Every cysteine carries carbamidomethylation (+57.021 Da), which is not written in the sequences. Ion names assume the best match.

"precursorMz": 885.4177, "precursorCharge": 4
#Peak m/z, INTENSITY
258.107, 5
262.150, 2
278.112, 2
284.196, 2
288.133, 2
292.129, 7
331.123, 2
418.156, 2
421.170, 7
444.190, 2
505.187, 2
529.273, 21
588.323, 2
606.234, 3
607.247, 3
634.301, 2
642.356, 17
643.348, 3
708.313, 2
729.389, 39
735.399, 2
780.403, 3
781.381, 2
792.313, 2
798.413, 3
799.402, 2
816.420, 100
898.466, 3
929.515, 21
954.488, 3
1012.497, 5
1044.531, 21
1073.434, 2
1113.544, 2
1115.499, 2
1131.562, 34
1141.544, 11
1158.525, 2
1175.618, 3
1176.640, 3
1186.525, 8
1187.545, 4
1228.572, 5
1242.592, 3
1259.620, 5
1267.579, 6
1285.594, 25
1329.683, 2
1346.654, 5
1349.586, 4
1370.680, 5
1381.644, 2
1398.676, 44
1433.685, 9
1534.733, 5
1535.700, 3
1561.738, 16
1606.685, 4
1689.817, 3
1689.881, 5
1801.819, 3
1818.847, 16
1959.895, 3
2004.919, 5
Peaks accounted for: 816.42 -> y8; 1398.68 -> b12; 729.39 -> y7; 1131.56 -> y11; 1285.59 -> b11; 1044.53 -> y10; 529.27 -> y5; 642.36 -> y6; 1561.74 -> b13; 1818.85 -> b15; 1141.54 -> b9; 1433.69 -> y14; 292.13 -> internal-YQ; 421.17 -> internal-YQE; 1267.58 -> b11-H2O; 1259.62 -> y12; 1370.68 -> a12; 1012.50 -> b8; 1534.73 -> y15; 2004.92 -> b16; 258.11 -> internal-QE; 1228.57 -> b10; 1346.65 -> y13; 1959.90 -> y18-H2O; 1801.82 -> b15-NH3; 798.41 -> y8-H2O; 607.25 -> internal-YQEW; 1242.59 -> y12-NH3; 418.16 -> internal-SQSD; 1113.54 -> y11-H2O; 331.12 -> internal-NES; 288.13 -> internal-WT; 278.11 -> internal-YN; 284.20 -> b3; 735.40 -> b6; 634.30 -> b11-H2O++; 1381.64 -> b12-NH3; 444.19 -> internal-QEW; 799.40 -> y8-NH3; 262.15 -> y2; 781.38 -> b13++
Proposed sequence: VIAWQHYNESGIYQEWTSSQSDISSID[-18.0106]GLSR - 85%
Modified residues: dehydration on D27
Mass error: -0.6 ppm
Intensity explained: 83%
Bonds covered: 20 of 30
Species: Sordaria macrospora
Residues whose order the peaks leave open: V1-A3, W4-H6, Y7-N8, Q14-E15, D22-I23, D27-L29, S30-R31

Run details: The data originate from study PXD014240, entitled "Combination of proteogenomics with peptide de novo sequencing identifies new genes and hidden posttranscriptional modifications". Biological source: Sordaria macrospora. Sample details: strain: R19027 (wild type); genotype: wild type; genome: PRJNA391581; material: mycelium; time: 7 days; medium: BMM liquid medium; method: trypsin digestion, pH 8. Digested with trypsin.